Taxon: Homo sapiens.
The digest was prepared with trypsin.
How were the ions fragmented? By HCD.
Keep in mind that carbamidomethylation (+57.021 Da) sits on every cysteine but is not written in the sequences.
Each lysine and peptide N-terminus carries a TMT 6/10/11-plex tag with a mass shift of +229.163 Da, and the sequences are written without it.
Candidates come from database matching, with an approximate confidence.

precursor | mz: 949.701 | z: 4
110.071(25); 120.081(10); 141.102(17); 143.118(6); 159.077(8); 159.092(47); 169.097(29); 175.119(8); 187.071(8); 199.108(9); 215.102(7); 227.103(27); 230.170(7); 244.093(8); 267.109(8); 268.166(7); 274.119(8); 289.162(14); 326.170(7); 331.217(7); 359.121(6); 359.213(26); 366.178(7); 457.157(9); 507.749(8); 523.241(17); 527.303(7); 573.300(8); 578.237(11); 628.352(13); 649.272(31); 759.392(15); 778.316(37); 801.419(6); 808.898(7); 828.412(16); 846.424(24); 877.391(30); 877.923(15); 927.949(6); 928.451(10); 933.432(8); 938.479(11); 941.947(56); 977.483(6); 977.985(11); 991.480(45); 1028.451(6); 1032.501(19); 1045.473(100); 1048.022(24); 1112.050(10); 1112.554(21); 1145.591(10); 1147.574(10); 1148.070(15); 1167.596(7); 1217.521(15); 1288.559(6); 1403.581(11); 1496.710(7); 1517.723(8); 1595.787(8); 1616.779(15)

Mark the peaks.
110.071 imm(H) | 141.102 internal PA-CO | 159.077 internal DA-CO | 159.092 imm(W) | 169.097 internal PA | 175.119 y(1) | 187.071 internal DA | 215.102 internal VD | 230.170 whole tag | 244.093 internal EN | 267.109 internal HE | 268.166 internal PAV | 274.119 internal SW | 289.162 y(2) | 331.217 a(1) | 359.121 internal DAGD | 359.213 b(1) | 366.178 internal VHE | 523.241 y(9)²⁺ | 527.303 b(3) | 578.237 y(4) | 628.352 b(4) | 649.272 y(5) | 759.392 b(5) | 778.316 y(6) | 828.412 b(6)-H2O | 846.424 b(6) | 877.391 y(7) | 933.432 b(14)-NH3²⁺ | 941.947 b(14)²⁺ | 991.480 b(15)²⁺ | 1028.451 y(9)-NH3 | 1032.501 b(7) | 1045.473 y(9) | 1048.022 b(16)²⁺ | 1112.050 b(17)²⁺ | 1112.554 b(17)²⁺ M+1 | 1145.591 b(8) | 1147.574 b(18)²⁺ | 1148.070 b(18)²⁺ M+1 | 1217.521 y(11) | 1288.559 y(12) | 1403.581 y(13) | 1517.723 b(11) | 1616.779 b(12)

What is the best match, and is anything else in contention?
1. EPATMSWLEENVHEVLQAVDAGDPAVEACENR (99%)

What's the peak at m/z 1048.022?
m/z 1048.022 is b(16)²⁺: the first 16 residues (EPATMSWLEENVHEVL), charge 2+.